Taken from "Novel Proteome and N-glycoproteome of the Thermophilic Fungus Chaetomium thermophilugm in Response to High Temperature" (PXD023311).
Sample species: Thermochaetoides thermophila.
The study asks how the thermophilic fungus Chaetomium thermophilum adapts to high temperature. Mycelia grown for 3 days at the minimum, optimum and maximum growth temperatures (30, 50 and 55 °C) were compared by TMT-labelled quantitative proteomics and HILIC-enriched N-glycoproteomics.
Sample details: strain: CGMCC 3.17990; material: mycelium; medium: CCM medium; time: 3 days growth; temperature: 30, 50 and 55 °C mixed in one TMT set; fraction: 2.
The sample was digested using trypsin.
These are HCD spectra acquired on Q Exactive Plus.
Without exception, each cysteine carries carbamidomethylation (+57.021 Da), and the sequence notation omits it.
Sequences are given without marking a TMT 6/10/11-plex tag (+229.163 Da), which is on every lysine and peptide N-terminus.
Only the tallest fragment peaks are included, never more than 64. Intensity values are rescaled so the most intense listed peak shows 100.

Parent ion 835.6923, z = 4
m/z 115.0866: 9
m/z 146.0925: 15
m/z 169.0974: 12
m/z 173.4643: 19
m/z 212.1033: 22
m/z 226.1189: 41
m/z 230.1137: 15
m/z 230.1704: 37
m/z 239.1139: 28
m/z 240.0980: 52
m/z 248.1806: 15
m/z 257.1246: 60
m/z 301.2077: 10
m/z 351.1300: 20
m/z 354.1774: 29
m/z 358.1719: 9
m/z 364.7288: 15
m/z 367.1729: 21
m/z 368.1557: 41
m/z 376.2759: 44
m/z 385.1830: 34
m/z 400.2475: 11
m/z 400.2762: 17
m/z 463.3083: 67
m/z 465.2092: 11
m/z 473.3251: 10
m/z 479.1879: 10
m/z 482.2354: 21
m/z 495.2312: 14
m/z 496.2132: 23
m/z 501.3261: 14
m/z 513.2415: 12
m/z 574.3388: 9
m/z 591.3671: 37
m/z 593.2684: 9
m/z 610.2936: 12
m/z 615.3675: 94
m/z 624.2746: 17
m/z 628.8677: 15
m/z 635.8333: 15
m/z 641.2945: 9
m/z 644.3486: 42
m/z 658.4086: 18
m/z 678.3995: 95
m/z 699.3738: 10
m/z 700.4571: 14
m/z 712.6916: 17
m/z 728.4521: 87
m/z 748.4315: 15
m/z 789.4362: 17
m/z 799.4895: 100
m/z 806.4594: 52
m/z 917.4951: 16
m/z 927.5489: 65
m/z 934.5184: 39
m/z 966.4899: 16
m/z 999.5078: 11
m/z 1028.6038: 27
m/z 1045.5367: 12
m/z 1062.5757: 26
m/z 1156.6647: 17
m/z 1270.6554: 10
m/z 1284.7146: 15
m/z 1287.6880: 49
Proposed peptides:
1. AVTNLAQTQQQQQQQQPQQQQSQSK | 99%
Modified residues: only the fixed ones
Formula: C132[13C]8H233N43[15N]2O49
Explained intensity: 74%
Bonds covered: 18 of 24
Protein's organism: Chaetomium thermophilum
Observed mass: 3338.740 Da
Peptide ends: one end was not made by the enzyme
Stretches of unproven order: P17-Q18
Annotation: 212.1033 internal QT-H2O, 226.1189 internal QP, 230.1137 internal QT, 230.1704 tag ion, 257.1246 internal QQ, 301.2077 b1, 354.1774 internal QQP, 358.1719 internal QTQ, 376.2759 y1, 385.1830 internal QQQ, 400.2762 b2, 463.3083 y2, 473.3251 a3, 482.2354 internal QQQP, 501.3261 b3, 513.2415 internal QQQQ, 574.3388 y3-NH3, 591.3671 y3, 610.2936 internal PQQQQ, 615.3675 b4, 635.8333 y9-NH3^2+, 644.3486 y9^2+, 678.3995 y4, 699.3738 y10-H2O^2+, 700.4571 a5, 728.4521 b5, 789.4362 y5-NH3, 799.4895 b6, 806.4594 y5, 917.4951 y6-NH3, 927.5489 b7, 934.5184 y6, 1028.6038 b8, 1062.5757 y7, 1156.6647 b9, 1270.6554 y9-NH3, 1284.7146 b10, 1287.6880 y9